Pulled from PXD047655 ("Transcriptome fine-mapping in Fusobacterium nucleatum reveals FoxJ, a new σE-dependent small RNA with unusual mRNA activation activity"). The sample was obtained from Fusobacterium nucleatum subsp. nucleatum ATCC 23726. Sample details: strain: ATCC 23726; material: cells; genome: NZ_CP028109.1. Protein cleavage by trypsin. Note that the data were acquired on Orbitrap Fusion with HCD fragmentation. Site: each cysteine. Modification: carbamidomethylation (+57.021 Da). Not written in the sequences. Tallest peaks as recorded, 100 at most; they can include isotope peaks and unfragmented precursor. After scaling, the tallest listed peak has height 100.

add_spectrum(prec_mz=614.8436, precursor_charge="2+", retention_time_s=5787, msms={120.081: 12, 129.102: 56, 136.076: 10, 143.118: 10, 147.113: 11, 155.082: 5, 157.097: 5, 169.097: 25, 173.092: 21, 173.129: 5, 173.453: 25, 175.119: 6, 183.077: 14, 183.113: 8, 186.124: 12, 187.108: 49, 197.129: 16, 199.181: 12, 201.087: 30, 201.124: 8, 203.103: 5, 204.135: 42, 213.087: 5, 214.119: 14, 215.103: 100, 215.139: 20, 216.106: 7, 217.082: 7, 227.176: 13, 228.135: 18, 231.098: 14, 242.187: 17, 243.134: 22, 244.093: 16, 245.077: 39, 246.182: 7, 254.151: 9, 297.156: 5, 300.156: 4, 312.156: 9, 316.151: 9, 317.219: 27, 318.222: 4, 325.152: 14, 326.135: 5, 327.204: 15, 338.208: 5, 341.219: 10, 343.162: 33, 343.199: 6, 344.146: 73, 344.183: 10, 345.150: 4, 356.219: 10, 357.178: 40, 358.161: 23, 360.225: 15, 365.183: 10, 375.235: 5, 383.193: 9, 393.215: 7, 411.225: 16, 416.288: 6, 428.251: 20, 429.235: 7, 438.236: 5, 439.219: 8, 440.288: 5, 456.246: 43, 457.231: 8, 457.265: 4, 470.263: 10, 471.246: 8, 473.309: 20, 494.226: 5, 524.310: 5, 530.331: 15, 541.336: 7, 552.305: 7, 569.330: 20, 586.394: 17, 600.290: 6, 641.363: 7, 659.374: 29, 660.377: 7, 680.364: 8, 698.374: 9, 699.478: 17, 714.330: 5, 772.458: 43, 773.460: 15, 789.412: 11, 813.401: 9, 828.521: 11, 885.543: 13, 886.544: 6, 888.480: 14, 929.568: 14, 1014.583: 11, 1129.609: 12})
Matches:
1. VDEIIENVLKG (99%)
Chemical formula: C54H93N13O19; Calculated monoisotopic mass: 1227.6711 Da; Error: +1.3 ppm; Intensity explained: 48%; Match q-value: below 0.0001; Source protein: Glycosyltransferase, group 1 family protein (HMPREF0397_1952, D5RFG7); Neutral mass: 1227.673 Da; Order not shown by the fragments: K10-G11
Interpreted peaks: 215.103 (b2), 344.146 (b3), 187.108 (a2), 772.458 (y7), 456.246 (int. IENV), 204.135 (y2), 357.178 (int. IEN), 343.162 (int. ENV), 659.374 (y6), 317.219 (y3), 358.161 (int. DEI), 327.204 (int. NVL), 773.460 (y7 iso1), 530.331 (y5), 325.152 (int. ENV-H2O), 885.543 (y8), 1129.609 (y10), 186.124 (y2-H2O), 1014.583 (y9), 470.263 (int. IIEN), 356.219 (int. EII), 316.151 (a3), 813.401 (b7), 457.231 (b4), 471.246 (int. DEII), 439.219 (b4-H2O), 552.305 (b5-H2O), 429.235 (a4), 216.106 (b2 iso1), 641.363 (y6-H2O), 660.377 (y6 iso1), 416.288 (y4), 886.544 (y8 iso1), 338.208 (int. EII-H2O), 326.135 (b3-H2O), 318.222 (y3 iso1), 345.150 (b3 iso1)